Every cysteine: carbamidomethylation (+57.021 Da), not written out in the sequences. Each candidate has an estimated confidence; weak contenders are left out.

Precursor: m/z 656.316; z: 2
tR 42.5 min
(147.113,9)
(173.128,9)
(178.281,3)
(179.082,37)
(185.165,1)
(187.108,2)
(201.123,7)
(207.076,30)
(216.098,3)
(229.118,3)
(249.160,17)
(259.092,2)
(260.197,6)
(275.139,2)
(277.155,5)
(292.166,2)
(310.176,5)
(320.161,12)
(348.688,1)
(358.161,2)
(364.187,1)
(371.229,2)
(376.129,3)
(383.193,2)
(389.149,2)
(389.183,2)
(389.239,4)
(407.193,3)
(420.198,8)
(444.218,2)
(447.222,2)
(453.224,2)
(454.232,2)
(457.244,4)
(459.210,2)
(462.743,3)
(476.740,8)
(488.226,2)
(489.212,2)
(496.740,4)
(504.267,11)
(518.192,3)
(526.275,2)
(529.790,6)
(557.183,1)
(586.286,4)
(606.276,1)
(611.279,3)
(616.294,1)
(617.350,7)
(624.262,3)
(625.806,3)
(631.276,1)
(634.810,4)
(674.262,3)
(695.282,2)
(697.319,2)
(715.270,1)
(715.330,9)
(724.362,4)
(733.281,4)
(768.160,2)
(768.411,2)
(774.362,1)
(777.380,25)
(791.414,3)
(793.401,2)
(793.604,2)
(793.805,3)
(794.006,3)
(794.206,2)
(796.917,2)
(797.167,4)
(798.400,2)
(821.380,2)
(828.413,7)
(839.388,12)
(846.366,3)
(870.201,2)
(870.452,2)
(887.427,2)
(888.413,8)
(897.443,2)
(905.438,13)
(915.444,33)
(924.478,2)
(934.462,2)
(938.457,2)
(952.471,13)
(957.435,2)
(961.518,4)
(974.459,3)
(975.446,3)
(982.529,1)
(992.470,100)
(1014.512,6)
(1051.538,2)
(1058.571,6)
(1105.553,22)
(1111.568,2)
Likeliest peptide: (carb)-YISQCIDEIK (leaning)
Assignments: y8 992.47, a1 179.08, b1 207.08, y6 777.38, y9 1105.55, y7 905.44, b2 320.16, y4 504.27, y1 147.11, internal-IS-CO 173.13, y7-NH3 888.41, internal-IS 201.12, y5 617.35, y2 260.20, y3 389.24, y8²⁺ 496.74, y8-H2O 974.46, y8-NH3 975.45, internal-SQ 216.10, internal-ID 229.12, internal-CIDE 518.19, internal-SQC 376.13, b3 407.19, y3-H2O 371.23, b3-H2O 389.18, y7-H2O 887.43, a2 292.17, y8-NH3²⁺ 488.23, b5 695.28, y7²⁺ 453.22, internal-IDE 358.16, internal-CID 389.15, y7-H2O²⁺ 444.22, internal-ISQC 489.21

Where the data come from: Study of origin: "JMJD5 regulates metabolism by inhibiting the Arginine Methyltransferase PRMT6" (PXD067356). Species in the dataset: Homo sapiens and Mus musculus. Sample conditions: genotype: JMJD5 catalytically dead mutant. The protein sample was treated with trypsin for digestion. Spectra from Orbitrap Fusion Lumos, fragmentation method HCD.